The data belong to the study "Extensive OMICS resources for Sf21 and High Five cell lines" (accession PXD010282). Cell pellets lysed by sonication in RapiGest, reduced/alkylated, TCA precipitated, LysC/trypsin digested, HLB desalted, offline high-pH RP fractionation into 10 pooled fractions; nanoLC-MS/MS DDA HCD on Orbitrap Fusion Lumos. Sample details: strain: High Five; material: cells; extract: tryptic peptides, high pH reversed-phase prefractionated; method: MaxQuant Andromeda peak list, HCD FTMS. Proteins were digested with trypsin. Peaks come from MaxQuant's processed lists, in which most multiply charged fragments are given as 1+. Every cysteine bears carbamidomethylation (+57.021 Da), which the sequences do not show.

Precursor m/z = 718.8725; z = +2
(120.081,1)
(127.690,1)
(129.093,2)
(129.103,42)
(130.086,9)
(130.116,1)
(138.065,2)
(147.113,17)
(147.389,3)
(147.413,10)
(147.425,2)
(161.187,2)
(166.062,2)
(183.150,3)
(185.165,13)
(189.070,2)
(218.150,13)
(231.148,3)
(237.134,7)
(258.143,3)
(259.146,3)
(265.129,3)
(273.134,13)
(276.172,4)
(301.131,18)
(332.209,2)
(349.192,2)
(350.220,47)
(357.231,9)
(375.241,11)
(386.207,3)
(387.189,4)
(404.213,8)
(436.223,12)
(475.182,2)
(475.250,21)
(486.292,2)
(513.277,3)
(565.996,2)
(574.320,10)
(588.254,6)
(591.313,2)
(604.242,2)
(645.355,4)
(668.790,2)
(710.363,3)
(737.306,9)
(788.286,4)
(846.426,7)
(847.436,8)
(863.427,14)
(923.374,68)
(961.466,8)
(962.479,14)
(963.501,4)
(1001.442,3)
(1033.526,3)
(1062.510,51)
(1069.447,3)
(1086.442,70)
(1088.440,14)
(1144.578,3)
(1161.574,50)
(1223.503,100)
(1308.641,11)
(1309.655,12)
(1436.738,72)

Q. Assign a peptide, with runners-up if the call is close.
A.
  KFVTDSNAVAQEK 0.99

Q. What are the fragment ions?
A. [(147.113, "y1"), (404.213, "y3"), (475.250, "y4"), (574.320, "y5"), (645.355, "y6"), (846.426, "y8"), (961.466, "y9"), (1062.510, "y10"), (1308.641, "y12"), (276.172, "b2"), (375.241, "b3"), (591.313, "b5"), (863.427, "b8"), (962.479, "b9"), (1033.526, "b10"), (1161.574, "b11"), (129.103, "y1-H2O"), (130.086, "y1-NH3"), (258.143, "y2-H2O"), (386.207, "y3-H2O"), (387.189, "y3-NH3"), (259.146, "b2-NH3"), (357.231, "b3-H2O"), (1144.578, "b11-NH3"), (710.363, "precursor-NH3++"), (1436.738, "precursor"), (120.081, "F immonium"), (847.436, "y8 isotope"), (1309.655, "y12 isotope")]

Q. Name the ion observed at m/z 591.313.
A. m/z 591.313 is due to b5, that is, the first 5 residues (KFVTD), charge 1+.

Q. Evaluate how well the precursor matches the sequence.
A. The error is -0.2 ppm, given a calculated m/z of 718.8726.